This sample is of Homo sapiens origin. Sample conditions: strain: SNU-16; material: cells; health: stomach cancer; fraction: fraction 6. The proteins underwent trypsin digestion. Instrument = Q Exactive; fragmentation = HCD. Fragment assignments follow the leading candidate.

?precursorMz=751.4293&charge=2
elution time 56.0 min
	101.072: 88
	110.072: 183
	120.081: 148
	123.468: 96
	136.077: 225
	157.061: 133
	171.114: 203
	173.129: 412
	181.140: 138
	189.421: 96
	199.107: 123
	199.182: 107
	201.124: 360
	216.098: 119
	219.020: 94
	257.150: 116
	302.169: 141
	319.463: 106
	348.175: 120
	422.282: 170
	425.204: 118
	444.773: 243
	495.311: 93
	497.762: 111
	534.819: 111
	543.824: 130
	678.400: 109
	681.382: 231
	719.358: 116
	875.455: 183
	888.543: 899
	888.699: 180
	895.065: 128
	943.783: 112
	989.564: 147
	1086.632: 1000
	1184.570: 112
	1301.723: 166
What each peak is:
181.14: y1 +R(+6)
422.28: y3 +QL
678.40: y5 +QQ
888.54: y7 +PI
444.77: y7^2+
1086.63: y9 +PT
543.82: y9^2+
1301.72: y11 +TN
201.12: b2 +SL
302.17: b3 +T
534.82: y9-18^2+
173.13: a2
171.11: int. PT-28
199.11: int. PT
216.10: int. TN
101.07: Imm-Q
Ranking:
1. SLTNPTPIQQQLR(+6) [99%]
Mods: a heavy SILAC label on R13; Calculated mass: 1500.8356 Da; Precursor mass error: +5.6 ppm; Matched intensity: 60%; Protein match: Ras GTPase-activating protein nGAP (RASAL2, Q9UJF2); Location: 615-627; Taxon: Homo sapiens; Measured neutral mass: 1500.844 Da